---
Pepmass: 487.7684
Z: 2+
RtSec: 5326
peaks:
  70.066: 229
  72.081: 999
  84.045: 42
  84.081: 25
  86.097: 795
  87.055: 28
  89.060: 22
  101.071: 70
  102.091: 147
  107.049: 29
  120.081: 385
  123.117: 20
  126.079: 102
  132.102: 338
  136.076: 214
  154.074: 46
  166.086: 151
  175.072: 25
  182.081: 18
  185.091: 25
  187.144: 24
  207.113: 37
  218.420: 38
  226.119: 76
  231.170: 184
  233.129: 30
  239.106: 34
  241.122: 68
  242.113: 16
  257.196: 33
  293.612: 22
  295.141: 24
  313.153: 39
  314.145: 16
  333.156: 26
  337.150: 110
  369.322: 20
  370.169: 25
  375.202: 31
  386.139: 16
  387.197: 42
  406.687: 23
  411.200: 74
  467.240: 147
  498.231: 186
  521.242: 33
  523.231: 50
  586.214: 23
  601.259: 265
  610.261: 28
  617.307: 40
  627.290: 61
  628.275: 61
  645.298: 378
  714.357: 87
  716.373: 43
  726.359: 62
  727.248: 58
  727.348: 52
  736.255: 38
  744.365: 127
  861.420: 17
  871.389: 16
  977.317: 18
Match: SPQGQFVVL (prob. 99%)
PTMs: none; Molecular formula: C45H71N11O13; Theoretical neutral mass: 973.5233 Da; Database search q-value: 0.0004; Source protein: Eukaryotic translation initiation factor 3 subunit B (EIF3B, P55884); Location: 617-625; Species: Homo sapiens; Neutral mass: 973.522 Da; Residues the ladder does not order: S1-P2
Annotation: imm(P) (70.07), imm(V) (72.08), imm(Q-NH3) (84.05), imm(L/I) (86.10), imm(Q) (101.07), imm(F) (120.08), y1+ (132.10), b2+ (185.09), int(PQ) (226.12), y2+ (231.17), b3-H2O+ (295.14), b3+ (313.15), int(QGQ) (314.15), int(GQF) (333.16), b4+ (370.17), int(QFV) (375.20), int(PQGQ) (411.20), b5+ (498.23), a6+ (617.31), b6-H2O+ (627.29), b6-NH3+ (628.28), b6+ (645.30), a7+ (716.37), b7-H2O+ (726.36), b7-NH3+ (727.35), b7+ (744.37)

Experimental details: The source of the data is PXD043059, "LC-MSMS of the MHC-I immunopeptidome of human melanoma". Sampled organism(s): Homo sapiens. Sample details: extract: MHC class I immunoprecipitated peptides. No enzymatic digestion preceded the measurement of these peptides. Mass spectrometer: orbitrap.